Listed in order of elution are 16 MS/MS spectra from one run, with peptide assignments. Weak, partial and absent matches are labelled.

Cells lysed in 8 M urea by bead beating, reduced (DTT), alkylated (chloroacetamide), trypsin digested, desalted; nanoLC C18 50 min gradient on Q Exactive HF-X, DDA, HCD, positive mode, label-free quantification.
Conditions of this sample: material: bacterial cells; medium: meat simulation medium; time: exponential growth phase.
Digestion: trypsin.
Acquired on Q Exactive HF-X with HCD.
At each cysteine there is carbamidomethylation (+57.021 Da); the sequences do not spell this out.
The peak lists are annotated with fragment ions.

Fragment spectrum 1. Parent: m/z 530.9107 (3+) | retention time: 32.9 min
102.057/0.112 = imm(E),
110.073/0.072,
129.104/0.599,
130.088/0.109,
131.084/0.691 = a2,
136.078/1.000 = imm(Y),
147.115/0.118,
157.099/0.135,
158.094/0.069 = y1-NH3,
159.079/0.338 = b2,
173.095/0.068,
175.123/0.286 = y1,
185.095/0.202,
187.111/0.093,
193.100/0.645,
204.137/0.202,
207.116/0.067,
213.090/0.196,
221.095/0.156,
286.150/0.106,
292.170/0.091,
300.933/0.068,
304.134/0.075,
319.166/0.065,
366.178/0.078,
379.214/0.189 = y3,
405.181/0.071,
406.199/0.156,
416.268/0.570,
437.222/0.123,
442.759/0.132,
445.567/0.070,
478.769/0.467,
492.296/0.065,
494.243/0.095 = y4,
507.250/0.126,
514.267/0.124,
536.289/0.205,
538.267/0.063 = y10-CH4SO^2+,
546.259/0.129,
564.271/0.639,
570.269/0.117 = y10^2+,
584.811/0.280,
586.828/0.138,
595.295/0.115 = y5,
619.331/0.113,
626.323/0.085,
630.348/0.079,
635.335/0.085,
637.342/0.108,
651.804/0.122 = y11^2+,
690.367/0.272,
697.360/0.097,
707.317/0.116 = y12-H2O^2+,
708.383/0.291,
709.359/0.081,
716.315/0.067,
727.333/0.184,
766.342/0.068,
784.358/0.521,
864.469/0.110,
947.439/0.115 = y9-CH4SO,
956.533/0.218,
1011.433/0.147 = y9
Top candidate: SAEYKGPDM[+15.9949]TDFGR isolated at M+1 - 95%
Calculated mass: 1588.6828 Da; Bond coverage: 8 of 13; Neutral mass: 1589.710 Da (M+1 peak); Stretches of unproven order: S1-A2, G6-M9, F12-G13

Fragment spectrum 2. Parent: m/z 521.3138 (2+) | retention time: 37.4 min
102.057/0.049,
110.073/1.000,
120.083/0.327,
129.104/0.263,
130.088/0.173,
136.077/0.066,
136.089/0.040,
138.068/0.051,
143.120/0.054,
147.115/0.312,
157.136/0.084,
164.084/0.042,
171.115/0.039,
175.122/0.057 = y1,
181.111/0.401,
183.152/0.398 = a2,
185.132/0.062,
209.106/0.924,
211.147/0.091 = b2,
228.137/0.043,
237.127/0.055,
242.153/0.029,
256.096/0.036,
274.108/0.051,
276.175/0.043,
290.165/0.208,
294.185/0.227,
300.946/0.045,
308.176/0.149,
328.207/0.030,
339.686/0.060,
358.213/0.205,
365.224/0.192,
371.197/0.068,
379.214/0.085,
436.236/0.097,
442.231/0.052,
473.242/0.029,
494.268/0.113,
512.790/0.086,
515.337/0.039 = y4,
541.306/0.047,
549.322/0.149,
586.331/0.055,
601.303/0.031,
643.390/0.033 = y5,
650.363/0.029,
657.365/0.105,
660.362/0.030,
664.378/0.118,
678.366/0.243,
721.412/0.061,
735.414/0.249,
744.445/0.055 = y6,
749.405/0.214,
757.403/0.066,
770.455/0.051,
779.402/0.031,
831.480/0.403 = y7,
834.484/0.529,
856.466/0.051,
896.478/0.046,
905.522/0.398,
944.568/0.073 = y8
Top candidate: PISTQVLQR - 85%
Calculated mass: 1040.5978 Da; Mass error: +14.6 ppm; Bond coverage: 6 of 8; Neutral mass: 1040.613 Da; Peptide ends: one end was not made by the enzyme; Stretches of unproven order: V6-Q8

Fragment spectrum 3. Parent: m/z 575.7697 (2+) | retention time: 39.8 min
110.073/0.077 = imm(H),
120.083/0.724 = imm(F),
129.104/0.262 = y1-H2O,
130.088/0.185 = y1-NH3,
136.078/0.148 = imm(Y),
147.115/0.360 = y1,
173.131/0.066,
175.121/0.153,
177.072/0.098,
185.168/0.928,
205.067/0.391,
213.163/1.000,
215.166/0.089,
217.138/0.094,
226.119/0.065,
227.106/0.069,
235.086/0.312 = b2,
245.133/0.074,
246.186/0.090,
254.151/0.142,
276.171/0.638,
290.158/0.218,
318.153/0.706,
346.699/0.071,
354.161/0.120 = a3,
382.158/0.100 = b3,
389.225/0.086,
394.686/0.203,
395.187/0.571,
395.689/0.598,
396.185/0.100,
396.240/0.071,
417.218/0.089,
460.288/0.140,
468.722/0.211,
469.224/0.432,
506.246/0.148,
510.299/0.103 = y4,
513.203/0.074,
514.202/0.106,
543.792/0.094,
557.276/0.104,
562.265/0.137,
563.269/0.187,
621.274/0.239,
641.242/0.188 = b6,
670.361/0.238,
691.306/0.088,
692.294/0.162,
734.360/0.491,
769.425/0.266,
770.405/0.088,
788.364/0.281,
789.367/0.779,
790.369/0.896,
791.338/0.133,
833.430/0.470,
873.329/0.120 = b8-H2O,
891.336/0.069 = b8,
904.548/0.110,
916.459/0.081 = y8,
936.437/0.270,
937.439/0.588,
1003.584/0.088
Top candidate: HN[-17.0265]FGSDYSLK - 60%
Neutral mass: 1149.525 Da

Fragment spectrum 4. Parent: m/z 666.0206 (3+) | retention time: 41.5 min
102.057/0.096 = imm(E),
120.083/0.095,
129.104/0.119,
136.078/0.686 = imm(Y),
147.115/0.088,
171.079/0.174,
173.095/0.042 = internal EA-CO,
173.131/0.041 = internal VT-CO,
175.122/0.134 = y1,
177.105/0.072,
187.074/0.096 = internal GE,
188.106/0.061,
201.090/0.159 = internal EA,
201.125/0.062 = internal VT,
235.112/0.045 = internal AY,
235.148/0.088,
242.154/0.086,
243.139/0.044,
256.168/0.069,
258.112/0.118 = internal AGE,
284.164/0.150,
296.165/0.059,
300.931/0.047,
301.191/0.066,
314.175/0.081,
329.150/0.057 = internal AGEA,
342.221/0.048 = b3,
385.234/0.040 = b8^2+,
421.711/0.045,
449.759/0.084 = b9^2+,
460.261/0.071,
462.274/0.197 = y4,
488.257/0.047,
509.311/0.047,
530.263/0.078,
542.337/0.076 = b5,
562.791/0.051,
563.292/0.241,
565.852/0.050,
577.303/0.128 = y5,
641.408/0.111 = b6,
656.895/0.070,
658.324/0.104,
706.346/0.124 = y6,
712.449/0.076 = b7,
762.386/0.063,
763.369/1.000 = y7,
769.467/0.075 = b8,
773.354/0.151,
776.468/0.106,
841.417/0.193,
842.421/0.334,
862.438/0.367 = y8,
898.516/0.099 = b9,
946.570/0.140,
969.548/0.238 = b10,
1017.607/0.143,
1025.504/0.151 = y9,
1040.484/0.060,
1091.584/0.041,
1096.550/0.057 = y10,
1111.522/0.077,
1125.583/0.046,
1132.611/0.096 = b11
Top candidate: NKVTVVAGEAYVGEDSSIR isolated at M+2 - 99%
Calculated mass: 1993.0116 Da; Bond coverage: 13 of 18; Neutral mass: 1995.040 Da (M+2 peak); Stretches of unproven order: N1-V3, T4-V5, S16-I18

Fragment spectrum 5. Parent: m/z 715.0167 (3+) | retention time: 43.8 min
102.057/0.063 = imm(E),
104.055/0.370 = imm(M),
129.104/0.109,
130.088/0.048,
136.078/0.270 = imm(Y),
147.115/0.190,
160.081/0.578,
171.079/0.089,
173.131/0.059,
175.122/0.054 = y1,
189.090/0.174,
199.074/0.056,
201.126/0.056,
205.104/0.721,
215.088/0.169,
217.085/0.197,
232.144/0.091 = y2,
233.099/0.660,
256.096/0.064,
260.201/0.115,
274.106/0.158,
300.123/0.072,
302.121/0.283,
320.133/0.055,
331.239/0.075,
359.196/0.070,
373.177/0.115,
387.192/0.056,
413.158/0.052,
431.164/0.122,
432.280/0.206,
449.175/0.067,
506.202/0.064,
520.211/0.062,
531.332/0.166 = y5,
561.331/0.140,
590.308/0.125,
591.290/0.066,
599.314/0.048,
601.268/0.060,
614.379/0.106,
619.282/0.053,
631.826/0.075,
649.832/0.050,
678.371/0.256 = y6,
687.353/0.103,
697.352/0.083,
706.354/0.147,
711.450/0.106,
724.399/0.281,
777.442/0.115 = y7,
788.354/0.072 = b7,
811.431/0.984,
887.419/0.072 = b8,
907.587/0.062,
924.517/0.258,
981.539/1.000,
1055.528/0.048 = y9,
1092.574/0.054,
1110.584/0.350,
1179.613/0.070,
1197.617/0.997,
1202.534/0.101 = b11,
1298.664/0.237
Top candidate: ANDKEETVEADYVM[+15.9949]VTVGR isolated at M+1 - 90%
Calculated mass: 2140.9947 Da; Bond coverage: 9 of 18; Neutral mass: 2142.028 Da (M+1 peak); Stretches of unproven order: A1-T7, E9-A10, V15-V17

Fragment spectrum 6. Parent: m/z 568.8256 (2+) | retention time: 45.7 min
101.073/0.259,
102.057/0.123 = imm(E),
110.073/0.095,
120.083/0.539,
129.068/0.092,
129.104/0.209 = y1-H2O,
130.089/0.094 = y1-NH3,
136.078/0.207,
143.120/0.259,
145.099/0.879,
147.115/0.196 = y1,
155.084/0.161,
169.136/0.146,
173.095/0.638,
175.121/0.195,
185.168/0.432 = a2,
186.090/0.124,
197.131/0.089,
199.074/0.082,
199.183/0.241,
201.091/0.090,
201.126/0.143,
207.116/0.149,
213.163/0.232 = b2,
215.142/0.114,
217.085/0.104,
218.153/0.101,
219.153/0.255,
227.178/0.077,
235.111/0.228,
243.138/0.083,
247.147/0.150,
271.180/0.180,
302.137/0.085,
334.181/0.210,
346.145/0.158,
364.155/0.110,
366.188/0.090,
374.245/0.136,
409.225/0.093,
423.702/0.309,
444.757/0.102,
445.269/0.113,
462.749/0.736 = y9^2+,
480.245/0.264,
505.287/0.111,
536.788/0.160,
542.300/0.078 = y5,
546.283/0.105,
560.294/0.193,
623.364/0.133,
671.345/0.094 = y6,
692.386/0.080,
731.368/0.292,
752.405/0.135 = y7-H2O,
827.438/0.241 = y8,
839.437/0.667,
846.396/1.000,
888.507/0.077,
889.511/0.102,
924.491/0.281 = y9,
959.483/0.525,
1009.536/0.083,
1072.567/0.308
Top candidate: VLPGVEALNN[-17.0265]K - 35% or VLPGVEALN[-17.0265]NK - 35%
The fragments leave the site open.
Neutral mass: 1135.637 Da

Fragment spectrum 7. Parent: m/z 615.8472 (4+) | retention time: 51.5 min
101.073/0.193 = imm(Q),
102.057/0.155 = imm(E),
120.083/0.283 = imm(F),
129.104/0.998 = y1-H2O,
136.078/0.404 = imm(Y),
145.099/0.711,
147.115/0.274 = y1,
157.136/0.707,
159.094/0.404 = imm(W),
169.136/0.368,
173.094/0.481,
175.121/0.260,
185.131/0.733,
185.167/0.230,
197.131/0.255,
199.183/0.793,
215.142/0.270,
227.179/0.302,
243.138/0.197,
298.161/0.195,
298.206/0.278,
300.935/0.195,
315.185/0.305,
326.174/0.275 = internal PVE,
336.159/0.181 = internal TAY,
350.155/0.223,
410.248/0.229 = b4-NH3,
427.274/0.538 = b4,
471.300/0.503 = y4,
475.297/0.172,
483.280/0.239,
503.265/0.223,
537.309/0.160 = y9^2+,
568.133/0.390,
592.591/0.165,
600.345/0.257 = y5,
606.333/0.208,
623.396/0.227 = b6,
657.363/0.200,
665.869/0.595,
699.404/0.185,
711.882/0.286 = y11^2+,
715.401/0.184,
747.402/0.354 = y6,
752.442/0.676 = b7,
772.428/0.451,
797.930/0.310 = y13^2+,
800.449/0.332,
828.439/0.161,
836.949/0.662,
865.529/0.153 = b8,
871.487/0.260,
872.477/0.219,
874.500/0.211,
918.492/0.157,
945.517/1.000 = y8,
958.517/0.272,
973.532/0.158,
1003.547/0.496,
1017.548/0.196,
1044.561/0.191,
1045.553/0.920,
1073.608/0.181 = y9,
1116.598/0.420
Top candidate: KIGQPVEITAYWKPTFEPVQK isolated at M+1 - 99%
Calculated mass: 2458.3260 Da; Bond coverage: 11 of 20; Neutral mass: 2459.360 Da (M+1 peak); Stretches of unproven order: K1-Q4, P5-V6, T9-A10, Y11-W12, P14-T15, P18-Q20

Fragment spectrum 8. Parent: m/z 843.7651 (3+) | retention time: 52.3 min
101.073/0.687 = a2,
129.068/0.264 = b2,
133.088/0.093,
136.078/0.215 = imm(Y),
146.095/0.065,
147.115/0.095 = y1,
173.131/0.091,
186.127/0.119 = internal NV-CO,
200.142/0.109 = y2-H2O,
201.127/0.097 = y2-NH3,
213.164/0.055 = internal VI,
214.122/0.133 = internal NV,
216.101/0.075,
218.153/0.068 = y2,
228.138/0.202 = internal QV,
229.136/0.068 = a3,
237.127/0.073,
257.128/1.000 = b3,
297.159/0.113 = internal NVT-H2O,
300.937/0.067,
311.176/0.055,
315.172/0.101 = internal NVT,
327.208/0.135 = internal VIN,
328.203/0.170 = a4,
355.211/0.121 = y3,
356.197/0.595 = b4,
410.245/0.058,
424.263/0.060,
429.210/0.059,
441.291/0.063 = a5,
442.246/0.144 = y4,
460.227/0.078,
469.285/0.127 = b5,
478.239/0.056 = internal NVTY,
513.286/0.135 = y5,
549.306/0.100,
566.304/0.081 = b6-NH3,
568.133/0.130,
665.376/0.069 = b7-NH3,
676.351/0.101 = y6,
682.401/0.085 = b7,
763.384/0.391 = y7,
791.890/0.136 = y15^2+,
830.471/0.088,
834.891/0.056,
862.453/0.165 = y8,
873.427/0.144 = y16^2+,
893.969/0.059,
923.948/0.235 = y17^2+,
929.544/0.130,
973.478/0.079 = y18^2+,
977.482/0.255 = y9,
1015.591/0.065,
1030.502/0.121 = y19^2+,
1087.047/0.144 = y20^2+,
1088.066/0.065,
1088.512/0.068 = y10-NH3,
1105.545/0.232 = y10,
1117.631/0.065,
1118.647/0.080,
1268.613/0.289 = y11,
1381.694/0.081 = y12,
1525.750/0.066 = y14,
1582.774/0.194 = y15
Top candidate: GAQVINVTYGGSLYQDVSYASHAK isolated at M+1 - 99%
Calculated mass: 2527.2343 Da; Bond coverage: 21 of 23; Neutral mass: 2528.273 Da (M+1 peak); Stretches of unproven order: G1-A2, G11-S12

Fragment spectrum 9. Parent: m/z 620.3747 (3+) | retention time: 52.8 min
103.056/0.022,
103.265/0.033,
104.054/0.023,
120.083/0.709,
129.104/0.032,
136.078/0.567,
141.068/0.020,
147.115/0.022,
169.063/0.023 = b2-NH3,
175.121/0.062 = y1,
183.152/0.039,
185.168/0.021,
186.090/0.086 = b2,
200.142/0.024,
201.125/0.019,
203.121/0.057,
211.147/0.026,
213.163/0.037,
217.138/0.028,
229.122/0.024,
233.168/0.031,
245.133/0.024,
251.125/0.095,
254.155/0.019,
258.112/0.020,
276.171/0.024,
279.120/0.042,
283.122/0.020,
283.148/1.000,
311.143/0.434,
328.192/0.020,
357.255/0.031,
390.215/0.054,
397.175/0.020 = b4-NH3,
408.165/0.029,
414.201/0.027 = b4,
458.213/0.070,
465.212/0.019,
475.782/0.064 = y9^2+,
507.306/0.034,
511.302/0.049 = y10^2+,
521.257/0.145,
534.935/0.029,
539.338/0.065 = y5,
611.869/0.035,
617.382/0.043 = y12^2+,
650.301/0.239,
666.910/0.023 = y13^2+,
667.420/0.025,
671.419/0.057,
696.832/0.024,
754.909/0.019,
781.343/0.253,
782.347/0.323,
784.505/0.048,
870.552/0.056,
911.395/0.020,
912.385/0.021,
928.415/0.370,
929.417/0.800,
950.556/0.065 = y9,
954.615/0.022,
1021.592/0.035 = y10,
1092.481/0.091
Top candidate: ANLDLVLVAPN[+0.9840]AKPPVAR - 75%
Neutral mass: 1858.102 Da

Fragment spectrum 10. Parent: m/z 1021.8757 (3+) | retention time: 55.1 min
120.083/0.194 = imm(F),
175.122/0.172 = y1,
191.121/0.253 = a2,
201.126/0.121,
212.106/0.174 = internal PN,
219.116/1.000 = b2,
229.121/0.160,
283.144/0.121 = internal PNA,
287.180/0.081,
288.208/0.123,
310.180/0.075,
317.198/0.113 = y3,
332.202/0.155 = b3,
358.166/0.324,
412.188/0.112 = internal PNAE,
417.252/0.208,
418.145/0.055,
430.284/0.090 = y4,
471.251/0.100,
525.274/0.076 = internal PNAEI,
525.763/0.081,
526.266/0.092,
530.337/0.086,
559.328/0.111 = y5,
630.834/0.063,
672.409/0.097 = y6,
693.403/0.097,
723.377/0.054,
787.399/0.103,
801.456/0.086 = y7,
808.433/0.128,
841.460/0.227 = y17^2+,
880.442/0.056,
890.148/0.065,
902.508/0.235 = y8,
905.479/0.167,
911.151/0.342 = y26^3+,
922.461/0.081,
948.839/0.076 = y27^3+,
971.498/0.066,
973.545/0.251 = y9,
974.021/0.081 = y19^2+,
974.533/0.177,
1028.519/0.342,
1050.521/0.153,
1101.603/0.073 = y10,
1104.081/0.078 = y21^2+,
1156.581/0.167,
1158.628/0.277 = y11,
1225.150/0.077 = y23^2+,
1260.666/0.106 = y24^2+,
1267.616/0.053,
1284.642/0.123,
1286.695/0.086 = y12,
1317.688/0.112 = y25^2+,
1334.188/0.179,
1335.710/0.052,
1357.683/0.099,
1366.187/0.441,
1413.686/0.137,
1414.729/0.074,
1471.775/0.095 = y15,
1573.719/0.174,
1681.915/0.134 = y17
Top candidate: FALPNAEIM[+15.9949]IHQPLGGAQGQATEIEIAAR isolated at M+1 - 90% or FALPN[+0.9840]AEIM[+15.9949]IHQPLGGAQGQATEIEIAAR - 5%
Either deamidation, or the instrument picked a heavier isotope.
Calculated mass: 3061.5655 Da; Bond coverage: 20 of 28; Neutral mass: 3062.605 Da (M+1 peak); Stretches of unproven order: F1-A2, E7-I8, M9-I10, H11-Q12, P13-L14, G15-A17

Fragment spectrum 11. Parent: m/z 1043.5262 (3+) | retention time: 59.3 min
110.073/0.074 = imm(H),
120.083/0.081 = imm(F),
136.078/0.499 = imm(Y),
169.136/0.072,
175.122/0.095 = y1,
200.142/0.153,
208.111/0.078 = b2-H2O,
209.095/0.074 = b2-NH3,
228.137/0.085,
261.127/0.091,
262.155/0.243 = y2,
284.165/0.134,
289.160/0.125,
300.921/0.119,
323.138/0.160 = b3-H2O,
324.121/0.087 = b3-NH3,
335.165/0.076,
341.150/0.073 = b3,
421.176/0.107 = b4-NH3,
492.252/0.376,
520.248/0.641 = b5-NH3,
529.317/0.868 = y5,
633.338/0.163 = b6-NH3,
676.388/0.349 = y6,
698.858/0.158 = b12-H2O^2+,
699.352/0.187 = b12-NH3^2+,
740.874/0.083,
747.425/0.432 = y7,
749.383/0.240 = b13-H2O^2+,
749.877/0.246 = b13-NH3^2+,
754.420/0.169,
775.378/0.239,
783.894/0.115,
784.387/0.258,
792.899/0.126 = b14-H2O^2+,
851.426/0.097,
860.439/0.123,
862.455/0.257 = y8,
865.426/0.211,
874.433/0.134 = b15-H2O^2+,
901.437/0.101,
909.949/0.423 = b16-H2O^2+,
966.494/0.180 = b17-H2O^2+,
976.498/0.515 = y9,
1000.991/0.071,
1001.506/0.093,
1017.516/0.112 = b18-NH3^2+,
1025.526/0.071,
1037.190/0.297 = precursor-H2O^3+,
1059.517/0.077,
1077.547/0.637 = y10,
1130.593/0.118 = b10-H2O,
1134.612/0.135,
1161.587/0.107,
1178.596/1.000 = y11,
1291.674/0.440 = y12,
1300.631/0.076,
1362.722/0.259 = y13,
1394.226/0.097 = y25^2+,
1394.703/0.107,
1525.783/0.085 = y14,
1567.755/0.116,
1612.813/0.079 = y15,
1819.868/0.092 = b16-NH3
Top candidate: QPDPVLQQLEHETSYAITTNDAFPAVSR isolated at M+1 - 35% or QPDPVLQ[+0.9840]QLEHETSYAITTNDAFPAVSR - 30% or QPDPVLQQ[+0.9840]LEHETSYAITTNDAFPAVSR - 25%
Either deamidation, or the instrument picked a heavier isotope.
Neutral mass: 3127.557 Da (M+1 peak)

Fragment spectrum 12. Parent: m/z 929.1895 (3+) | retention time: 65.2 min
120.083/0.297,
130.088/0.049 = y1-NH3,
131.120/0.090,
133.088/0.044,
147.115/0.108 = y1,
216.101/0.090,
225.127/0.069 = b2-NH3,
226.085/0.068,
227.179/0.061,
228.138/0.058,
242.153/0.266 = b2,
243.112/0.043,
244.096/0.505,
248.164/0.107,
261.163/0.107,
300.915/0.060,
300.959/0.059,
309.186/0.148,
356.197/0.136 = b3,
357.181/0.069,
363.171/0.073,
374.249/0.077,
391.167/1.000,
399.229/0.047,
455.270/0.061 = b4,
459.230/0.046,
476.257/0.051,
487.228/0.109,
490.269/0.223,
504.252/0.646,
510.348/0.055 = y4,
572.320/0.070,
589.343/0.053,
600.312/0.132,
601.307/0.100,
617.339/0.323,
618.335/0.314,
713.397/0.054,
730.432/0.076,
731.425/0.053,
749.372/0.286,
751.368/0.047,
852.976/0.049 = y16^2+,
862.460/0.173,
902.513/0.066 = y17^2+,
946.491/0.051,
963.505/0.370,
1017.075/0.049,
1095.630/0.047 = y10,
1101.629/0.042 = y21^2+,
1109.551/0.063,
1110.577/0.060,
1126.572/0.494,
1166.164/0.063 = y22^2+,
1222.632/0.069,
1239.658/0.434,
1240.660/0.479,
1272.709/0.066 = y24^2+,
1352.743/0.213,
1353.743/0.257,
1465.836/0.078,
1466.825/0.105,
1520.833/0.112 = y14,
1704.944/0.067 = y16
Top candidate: IQNVEGLEVVAIND[-18.0106]LTDASQLAHLLK - 20% or IQNVEGLEVVAINDLT[-18.0106]DASQLAHLLK - 15%
The fragments leave the site open.
Neutral mass: 2784.547 Da

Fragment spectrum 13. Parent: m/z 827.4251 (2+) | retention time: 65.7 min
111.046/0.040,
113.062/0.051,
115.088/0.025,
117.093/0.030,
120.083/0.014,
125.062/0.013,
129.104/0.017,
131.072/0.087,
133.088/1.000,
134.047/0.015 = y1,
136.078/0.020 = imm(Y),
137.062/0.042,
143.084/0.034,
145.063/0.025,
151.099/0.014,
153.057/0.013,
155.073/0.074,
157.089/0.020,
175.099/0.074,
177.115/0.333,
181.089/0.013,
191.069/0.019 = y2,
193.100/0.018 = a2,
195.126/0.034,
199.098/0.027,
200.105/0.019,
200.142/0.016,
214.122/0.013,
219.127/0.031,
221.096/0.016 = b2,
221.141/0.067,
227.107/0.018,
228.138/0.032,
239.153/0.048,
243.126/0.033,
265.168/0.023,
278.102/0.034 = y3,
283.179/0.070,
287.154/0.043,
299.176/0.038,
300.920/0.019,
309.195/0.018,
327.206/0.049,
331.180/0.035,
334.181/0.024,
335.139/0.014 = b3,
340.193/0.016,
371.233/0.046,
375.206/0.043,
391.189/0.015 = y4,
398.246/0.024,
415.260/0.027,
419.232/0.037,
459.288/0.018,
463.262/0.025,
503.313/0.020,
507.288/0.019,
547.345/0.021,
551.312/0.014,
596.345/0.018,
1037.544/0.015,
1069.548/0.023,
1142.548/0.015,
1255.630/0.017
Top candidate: GYNPTGQIVGYLLSGD - 50%
Neutral mass: 1652.836 Da

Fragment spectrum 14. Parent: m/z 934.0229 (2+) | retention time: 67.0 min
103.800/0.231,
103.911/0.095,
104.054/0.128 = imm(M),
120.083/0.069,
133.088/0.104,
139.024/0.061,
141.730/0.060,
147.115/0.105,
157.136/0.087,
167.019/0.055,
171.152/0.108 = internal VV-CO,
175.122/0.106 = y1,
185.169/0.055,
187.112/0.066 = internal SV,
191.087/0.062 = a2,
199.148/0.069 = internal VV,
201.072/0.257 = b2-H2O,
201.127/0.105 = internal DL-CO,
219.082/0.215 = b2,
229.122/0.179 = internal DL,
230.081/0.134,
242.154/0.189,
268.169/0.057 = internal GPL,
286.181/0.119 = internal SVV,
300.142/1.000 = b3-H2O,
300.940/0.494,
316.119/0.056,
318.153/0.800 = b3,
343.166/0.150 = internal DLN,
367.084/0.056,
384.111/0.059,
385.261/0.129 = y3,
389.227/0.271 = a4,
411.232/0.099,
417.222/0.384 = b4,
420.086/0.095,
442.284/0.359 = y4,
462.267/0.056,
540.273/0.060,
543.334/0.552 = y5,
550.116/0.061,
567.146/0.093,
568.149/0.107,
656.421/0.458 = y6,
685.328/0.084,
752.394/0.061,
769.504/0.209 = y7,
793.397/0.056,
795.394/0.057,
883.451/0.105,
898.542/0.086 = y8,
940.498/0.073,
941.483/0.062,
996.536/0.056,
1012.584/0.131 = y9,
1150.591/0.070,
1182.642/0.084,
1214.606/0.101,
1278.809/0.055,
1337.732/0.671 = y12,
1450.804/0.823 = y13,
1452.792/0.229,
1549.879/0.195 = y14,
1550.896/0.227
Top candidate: MSVVIN[-17.0265]DLNEIITGPLR - 70%
Neutral mass: 1866.031 Da

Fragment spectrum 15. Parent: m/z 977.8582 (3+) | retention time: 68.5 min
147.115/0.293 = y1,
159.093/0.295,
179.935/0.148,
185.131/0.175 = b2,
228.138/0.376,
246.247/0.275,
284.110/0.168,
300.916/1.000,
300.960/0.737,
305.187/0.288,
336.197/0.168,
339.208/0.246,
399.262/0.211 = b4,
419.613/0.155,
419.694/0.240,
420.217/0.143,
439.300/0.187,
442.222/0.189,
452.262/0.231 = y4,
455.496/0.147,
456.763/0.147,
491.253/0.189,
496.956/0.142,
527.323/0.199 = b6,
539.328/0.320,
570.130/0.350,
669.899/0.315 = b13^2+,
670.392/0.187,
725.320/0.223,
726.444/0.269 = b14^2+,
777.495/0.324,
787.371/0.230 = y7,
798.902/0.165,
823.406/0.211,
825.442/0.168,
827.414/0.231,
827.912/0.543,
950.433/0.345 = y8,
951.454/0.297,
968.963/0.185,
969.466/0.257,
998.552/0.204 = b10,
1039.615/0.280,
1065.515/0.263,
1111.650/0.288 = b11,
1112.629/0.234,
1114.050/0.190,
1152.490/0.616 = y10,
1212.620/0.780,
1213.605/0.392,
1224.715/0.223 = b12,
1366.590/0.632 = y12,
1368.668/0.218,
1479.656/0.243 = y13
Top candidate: LALTGAIKDDILNLIDVSDYGYDYAAK isolated at M+1 - 90%
Calculated mass: 2929.4961 Da; Bond coverage: 14 of 26; Neutral mass: 2930.553 Da (M+1 peak); Stretches of unproven order: L1-A2, L3-T4, G5-A6, I7-D10, D16-V17, S18-D19, G21-D23, Y24-A26

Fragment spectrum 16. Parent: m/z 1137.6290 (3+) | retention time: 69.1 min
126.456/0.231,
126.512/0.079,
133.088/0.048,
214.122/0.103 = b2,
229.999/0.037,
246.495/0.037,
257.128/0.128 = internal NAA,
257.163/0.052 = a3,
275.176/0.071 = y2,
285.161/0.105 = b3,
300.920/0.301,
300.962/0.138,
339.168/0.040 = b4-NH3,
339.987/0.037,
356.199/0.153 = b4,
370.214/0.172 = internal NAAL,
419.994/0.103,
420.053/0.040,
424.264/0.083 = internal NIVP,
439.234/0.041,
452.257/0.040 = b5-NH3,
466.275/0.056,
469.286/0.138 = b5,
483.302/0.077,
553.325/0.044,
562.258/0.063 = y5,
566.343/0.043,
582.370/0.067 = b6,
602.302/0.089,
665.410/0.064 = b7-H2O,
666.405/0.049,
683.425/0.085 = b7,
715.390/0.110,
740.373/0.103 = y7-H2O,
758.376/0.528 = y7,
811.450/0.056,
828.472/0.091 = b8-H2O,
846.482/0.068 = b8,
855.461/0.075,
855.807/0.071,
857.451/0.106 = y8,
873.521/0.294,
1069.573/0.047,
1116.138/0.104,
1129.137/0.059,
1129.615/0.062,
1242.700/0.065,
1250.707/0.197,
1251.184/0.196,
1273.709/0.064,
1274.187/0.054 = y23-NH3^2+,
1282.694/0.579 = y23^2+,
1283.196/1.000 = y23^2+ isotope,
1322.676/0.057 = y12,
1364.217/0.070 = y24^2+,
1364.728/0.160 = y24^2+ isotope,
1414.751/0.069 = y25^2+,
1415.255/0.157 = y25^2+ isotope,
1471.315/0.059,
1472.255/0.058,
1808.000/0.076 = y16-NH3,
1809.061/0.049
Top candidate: VNAALLTYPPLM[+15.9949]VADILLYHTNIVPVGDDQK isolated at M+1 - 85%
Calculated mass: 3408.8003 Da; Bond coverage: 12 of 30; Neutral mass: 3409.865 Da (M+1 peak); Stretches of unproven order: V1-N2, P9-Y19, H20-I23, P25-V26, G27-D29, Q30-K31